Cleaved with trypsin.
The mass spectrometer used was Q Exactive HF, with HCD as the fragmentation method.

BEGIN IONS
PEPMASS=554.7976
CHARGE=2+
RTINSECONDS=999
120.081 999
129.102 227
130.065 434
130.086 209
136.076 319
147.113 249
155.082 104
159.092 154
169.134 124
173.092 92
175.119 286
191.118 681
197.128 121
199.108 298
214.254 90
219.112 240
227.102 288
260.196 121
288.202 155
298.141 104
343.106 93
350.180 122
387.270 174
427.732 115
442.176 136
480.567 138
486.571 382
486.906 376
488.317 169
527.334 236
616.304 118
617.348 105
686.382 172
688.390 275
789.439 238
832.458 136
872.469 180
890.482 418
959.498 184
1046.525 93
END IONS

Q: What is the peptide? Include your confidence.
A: AFTTAEEVIK
P(correct): 99%

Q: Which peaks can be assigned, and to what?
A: 120.081 = Imm-F, 129.102 = y1-H2O, 130.086 = y1-NH3, 147.113 = y1, 155.082 = internal-TA-H2O, 173.092 = internal-TA, 191.118 = a2, 219.112 = b2, 260.196 = y2, 617.348 = y5, 688.390 = y6, 789.439 = y7, 872.469 = y8-H2O, 890.482 = y8

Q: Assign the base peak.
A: The ion observed at m/z 120.081 is Imm-F. It represents the immonium ion of phenylalanine.

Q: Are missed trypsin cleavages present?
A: Zero missed sites.

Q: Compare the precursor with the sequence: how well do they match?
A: The calculated value is m/z 554.7979, and the resulting error is -0.5 ppm.